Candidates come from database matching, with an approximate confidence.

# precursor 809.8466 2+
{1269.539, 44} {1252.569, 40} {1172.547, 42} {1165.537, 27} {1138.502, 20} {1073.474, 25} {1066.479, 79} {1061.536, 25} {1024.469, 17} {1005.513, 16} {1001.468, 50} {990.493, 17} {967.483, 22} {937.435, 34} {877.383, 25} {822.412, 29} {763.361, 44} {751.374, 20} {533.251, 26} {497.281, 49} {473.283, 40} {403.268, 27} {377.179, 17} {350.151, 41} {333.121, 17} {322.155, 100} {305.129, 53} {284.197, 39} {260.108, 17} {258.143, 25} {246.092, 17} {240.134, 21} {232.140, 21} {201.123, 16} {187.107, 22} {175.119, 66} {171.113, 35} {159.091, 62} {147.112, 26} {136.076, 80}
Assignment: WYMNFDDDEKQK - high, 99%
Explained intensity: 33%
Backbone bonds with an ion: 6 of 11
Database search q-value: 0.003
Precursor neutral mass: 1617.679 Da
Residues whose order the peaks leave open: W1-Y2, D6-E9, K10-Q11
Fragment ions: 136.08 is imm(Y) | 147.11 is y1 | 159.09 is imm(W) | 258.14 is y2-NH3 | 322.16 is a2 | 350.15 is b2 | 403.27 is y3 | 877.38 is y7 | 1024.47 is y8 | 1138.50 is y9 | 1269.54 is y10

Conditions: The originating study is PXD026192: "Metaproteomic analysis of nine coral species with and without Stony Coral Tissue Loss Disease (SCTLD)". Experimental condition: organism: Dichocoenia stokesii; material: coral nubbin (tissue with skeleton). Cleavage enzyme: trypsin. Measured on Orbitrap Fusion Lumos.